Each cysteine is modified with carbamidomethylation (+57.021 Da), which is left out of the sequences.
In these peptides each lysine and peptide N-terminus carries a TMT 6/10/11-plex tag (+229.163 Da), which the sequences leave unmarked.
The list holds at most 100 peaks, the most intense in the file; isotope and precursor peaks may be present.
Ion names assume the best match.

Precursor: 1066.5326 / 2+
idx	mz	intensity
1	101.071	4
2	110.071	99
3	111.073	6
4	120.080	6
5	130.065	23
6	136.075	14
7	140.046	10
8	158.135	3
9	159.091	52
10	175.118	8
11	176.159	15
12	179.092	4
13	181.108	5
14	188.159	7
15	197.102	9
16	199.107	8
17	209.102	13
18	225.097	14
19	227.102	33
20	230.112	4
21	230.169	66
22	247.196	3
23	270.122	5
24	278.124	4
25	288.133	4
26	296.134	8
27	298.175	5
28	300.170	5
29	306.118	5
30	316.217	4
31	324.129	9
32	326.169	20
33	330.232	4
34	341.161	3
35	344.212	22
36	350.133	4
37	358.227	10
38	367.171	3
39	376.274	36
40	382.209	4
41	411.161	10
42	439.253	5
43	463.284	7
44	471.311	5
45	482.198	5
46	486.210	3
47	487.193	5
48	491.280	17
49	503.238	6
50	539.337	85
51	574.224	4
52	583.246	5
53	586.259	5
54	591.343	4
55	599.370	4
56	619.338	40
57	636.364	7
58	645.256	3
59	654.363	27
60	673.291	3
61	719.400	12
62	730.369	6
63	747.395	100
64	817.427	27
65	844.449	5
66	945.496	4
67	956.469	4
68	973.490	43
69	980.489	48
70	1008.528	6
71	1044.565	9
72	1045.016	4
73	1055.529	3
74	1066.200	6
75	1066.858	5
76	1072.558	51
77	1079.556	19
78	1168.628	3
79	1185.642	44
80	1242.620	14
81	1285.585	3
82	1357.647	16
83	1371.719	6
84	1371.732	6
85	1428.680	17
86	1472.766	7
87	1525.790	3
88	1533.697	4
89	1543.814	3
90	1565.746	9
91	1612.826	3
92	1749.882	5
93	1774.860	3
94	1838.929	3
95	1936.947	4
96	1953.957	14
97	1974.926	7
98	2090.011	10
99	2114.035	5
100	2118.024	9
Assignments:
175.12	y1
503.24	y4
1285.59	y10
1533.70	y12
358.23	b1
471.31	b2
599.37	b3
486.21	y4-NH3
330.23	a1
101.07	imm Q
120.08	imm F
136.08	imm Y
230.17	whole tag
ID: QLQTFFTEEYLPACR - 0.90
Elemental formula: C94[13C]4H147N22[15N]O28S
Calculated mass: 2131.0611 Da
Explained intensity: 10%
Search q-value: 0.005
Species: Nematostella vectensis
Neutral mass: 2131.051 Da

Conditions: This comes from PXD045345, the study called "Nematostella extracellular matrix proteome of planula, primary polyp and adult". Derived from Nematostella vectensis. The protein sample was treated with trypsin for digestion. Spectrometer: Q Exactive.